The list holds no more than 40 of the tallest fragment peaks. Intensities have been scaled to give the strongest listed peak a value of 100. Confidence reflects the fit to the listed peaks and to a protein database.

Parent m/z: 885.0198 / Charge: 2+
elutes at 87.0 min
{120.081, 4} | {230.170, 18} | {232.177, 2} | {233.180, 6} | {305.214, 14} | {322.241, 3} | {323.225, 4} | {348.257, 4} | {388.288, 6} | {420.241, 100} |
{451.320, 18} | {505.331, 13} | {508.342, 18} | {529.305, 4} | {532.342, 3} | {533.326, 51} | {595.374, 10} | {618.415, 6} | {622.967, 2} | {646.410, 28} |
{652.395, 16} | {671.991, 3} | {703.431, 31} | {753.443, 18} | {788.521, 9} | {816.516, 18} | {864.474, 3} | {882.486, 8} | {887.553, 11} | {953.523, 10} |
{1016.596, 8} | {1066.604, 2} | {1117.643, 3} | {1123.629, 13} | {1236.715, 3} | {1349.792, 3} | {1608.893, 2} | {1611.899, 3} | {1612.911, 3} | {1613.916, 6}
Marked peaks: 420.241 -> b1; 533.326 -> b2; 703.431 -> b4; 646.410 -> b3; 753.443 -> y5; 816.516 -> b5; 508.342 -> y2; 451.320 -> y1; 652.395 -> y4; 305.214 -> intact tag; 505.331 -> a2; 1123.629 -> y9; 887.553 -> b6; 953.523 -> y7; 595.374 -> y3; 788.521 -> a5; 882.486 -> y6; 1016.596 -> b7; 618.415 -> a3; 1117.643 -> b8; 864.474 -> y6-H2O; 1236.715 -> y10; 1349.792 -> y11; 1066.604 -> y8
Peptide: [+304.2071]-DIIGLAETGSGK[+304.2071] (99%)
Modified residues: a TMTpro tag on the N-terminus and a TMTpro tag on K12; Precursor error: +1.3 ppm; Intensity explained: 85%; Backbone bonds with an ion: 11 of 11; Source protein: Probable ATP-dependent RNA helicase DDX47 (Ddx47, Q9CWX9); Measured neutral mass: 1768.025 Da; Order not fixed by the main ion series: none

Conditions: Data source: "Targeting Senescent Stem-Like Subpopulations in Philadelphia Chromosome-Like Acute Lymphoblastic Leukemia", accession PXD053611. The origin of the sample is Mus musculus. Sample conditions: run type: fraction series; material: leukemia cells from xenograft; health: CRLF2-rearranged Ph-like B-cell acute lymphoblastic leukemia; treatment: ruxolitinib in vivo; extract: TiO2 phosphopeptide enrichment; mixed channels: ruxolitinib 0, 3, 7, 28, 56 days in two xenograft models; fraction: 18. Cleavage enzyme: trypsin. Instrument: Q Exactive HF, HCD.